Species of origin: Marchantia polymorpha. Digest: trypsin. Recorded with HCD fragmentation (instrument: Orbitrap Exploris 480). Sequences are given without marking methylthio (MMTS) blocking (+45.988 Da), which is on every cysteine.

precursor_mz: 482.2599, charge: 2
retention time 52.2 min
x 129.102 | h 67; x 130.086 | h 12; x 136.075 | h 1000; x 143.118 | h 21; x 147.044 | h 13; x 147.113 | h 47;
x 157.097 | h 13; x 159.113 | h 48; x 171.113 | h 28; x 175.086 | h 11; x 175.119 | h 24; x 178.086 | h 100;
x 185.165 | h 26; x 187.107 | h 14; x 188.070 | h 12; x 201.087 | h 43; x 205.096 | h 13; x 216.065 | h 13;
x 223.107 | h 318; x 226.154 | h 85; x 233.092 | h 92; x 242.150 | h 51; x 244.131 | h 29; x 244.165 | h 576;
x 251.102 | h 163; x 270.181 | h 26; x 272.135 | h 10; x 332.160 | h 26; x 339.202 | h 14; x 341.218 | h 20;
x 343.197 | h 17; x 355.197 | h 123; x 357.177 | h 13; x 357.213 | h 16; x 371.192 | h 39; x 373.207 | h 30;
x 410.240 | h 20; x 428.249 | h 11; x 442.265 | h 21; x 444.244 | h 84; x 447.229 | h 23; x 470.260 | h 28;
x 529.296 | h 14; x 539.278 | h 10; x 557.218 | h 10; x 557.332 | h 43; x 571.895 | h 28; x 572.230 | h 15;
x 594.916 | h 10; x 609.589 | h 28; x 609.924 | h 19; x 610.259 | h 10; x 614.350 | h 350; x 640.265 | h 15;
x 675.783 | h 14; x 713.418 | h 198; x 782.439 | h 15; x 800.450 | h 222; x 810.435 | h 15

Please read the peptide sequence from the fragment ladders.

A precursor at m/z 482.2599 with charge 2+ means a neutral mass of 962.505 Da.

y-ion series, C-terminus onward, starting at 19.018 (water plus a proton):
y1 147.113: +128.095 = K
y2 244.165: +97.052 = P
y3 373.207: +129.042 = E
y4 444.244: +71.037 = A
y5 557.332: +113.088 = L/I
y6 614.350: +57.018 = G
y7 713.418: +99.068 = V
y8 800.450: +87.032 = S
How far from the last y ion to MH+? 163.06 = Y

YSVGLAEPK matches; calculated mass 962.507 Da. Telling L from I takes more than these masses.

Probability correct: 99%
Peak identities: 147.113 (y1), 244.165 (y2), 373.207 (y3), 444.244 (y4), 557.332 (y5), 614.350 (y6), 713.418 (y7), 357.213 (y7²⁺), 800.450 (y8), 251.102 (b2), 129.102 (y1-H2O), 130.086 (y1-NH3), 226.154 (y2-H2O), 355.197 (y3-H2O), 782.439 (y8-H2O), 233.092 (b2-H2O), 332.160 (b3-H2O), 223.107 (a2), 143.118 (int GL-CO), 157.097 (int VG), 159.113 (int SV-CO), 171.113 (int GL), 187.107 (int SV), 201.087 (int AE), 242.150 (int GLA), 244.131 (int SVG), 270.181 (int VGL), 341.218 (int VGLA), 371.192 (int GLAE), 136.075 (imm Y)